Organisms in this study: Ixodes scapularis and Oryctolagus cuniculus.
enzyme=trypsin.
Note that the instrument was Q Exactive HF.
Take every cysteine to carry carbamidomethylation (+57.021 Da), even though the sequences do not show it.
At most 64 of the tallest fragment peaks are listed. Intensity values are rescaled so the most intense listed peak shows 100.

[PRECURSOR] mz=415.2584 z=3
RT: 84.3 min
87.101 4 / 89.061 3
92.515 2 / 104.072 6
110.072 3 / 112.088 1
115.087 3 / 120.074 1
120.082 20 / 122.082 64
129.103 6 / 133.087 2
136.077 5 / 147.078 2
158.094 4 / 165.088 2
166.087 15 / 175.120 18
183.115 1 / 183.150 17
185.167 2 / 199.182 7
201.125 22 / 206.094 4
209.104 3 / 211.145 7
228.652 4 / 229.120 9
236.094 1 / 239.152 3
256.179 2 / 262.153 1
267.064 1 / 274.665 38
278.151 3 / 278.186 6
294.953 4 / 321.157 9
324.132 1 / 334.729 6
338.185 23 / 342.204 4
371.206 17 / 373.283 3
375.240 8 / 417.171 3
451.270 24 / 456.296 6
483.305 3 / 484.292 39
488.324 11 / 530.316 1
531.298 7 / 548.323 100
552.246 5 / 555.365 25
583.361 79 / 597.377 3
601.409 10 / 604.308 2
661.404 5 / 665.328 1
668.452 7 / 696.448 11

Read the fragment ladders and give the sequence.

The neutral mass calculated from the precursor m/z 415.2584 and charge 3+ is 1242.753 Da.

y ladder as read from the C-terminus, with water plus a proton (19.018) as the base:
y1 175.120: +156.102 = R
y2 338.185: +163.065 = Y
y3 451.270: +113.085 = L/I
y4 548.323: +97.053 = P
y5 661.404: +113.081 = L/I
The whole peptide (MH+) lies 582.36 above the last y ion, matching residues not identified by this step

b ions, from the N-terminus, starting at a proton (1.007):
b2 256.179: +255.172 = a gap that fits R + V (order open)
b3 371.206: +115.027 = D
b4 484.292: +113.086 = L/I
b5 583.361: +99.069 = V
b6 696.448: +113.087 = L/I

What the steps support is [255.172]DLVLPLYR; they leave the rest open. Leu and Ile weigh the same, so both are written L.

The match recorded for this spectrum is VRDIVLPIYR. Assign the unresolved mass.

VR weighs 255.170, for the gap of 255.172.
Peptide mass: 1242.745 Da (calculated).

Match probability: 0.99
Ion assignments: 548.323 y4; 583.361 b5; 484.292 b4; 274.665 y4++; 555.365 a5; 451.270 y3; 338.185 y2; 201.125 internal DI-CO; 120.082 b2-NH3++; 175.120 y1; 183.150 internal LP-CO; 371.206 b3; 696.448 b6; 229.120 internal DI; 321.157 y2-NH3; 211.145 internal LP; 668.452 a6; 531.298 y4-NH3; 456.296 a4; 661.404 y5; 136.077 imm Y; 158.094 y1-NH3; 239.152 b2-NH3; 256.179 b2; 530.316 y4-H2O; 112.088 imm R-NH3